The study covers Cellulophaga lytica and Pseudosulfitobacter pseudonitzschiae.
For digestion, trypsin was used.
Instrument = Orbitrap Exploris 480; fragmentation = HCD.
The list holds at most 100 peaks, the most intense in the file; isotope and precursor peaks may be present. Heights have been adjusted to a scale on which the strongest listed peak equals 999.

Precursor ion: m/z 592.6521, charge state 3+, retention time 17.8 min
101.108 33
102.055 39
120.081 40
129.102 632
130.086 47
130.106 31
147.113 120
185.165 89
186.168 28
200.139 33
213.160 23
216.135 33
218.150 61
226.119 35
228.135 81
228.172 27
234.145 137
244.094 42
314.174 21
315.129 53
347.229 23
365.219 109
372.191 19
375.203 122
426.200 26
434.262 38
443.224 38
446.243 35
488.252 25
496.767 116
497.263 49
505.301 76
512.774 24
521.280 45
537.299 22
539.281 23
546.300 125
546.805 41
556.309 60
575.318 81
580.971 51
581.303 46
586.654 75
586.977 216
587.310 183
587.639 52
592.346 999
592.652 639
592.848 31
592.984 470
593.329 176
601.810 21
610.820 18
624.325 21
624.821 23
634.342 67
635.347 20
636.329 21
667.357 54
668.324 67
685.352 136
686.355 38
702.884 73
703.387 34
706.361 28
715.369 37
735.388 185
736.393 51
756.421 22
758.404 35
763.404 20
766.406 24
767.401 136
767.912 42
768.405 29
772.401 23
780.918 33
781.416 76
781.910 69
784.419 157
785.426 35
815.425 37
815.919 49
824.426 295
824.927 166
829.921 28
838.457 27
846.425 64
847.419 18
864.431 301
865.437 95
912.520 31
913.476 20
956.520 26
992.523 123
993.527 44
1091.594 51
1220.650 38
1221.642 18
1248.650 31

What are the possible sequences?
KNEALEVKETEASLSK
Confidence: 0.99

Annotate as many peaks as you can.
101.11 is a1, 102.06 is immonium E, 129.10 is y1-H2O, 130.09 is y1-NH3, 130.11 is y1-H2O 13C, 147.11 is y1, 216.14 is y2-H2O, 226.12 is b2-NH3, 228.17 is internal VK, 234.15 is y2, 244.09 is internal NE, 314.17 is internal EAL, 315.13 is internal NEA, 347.23 is y3, 372.19 is b3, 426.20 is b4-NH3, 434.26 is y4, 443.22 is b4, 488.25 is y9-NH3 2+, 496.77 is y9 2+, 505.30 is y5, 512.77 is b9-NH3 2+, 521.28 is b9 2+, 537.30 is y10-H2O 2+, 539.28 is b5-NH3, 546.30 is y10 2+, 546.81 is y10 2+ 13C, 556.31 is b5, 586.65 is parent-H2O 3+, 586.98 is parent-NH3 3+, 587.31 is parent-NH3 3+ 13C, 587.64 is parent-NH3 3+ 13C2, 592.65 is parent 3+, 592.98 is parent 3+ 13C, 601.81 is y11-H2O 2+, 610.82 is y11 2+, 634.34 is y6, 635.35 is y6 13C, 636.33 is b11 2+, 667.36 is y12 2+, 668.32 is b6-NH3, 685.35 is b6, 686.36 is b6 13C, 702.88 is y13 2+, 703.39 is y13 2+ 13C, 706.36 is b13-H2O 2+, 715.37 is b13 2+, 735.39 is y7, 736.39 is y7 13C, 756.42 is a7, 758.40 is y14-H2O 2+, 766.41 is b7-H2O, 767.40 is y14 2+, 784.42 is b7, 785.43 is b7 13C, 815.43 is b15 2+, 815.92 is y15-NH3 2+, 824.43 is y15 2+, 824.93 is y15 2+ 13C, 846.43 is y8-H2O, 864.43 is y8, 865.44 is y8 13C, 912.52 is b8, 992.52 is y9, 993.53 is y9 13C, 1091.59 is y10, 1220.65 is y11

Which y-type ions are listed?
y1, y2, y3, y4, y5, y6, y7, y8, y9, y10, y11, y12, y13, y14 and y15.

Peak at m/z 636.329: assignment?
The identity of the m/z 636.329 peak is b11 2+: the first 11 residues (KNEALEVKETE), charge 2+.

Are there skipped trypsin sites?
Cleavage was missed after K1 and K8, for a total of 2.

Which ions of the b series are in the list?
b3, b4, b5, b6, b7, b8, b9, b11, b13 and b15.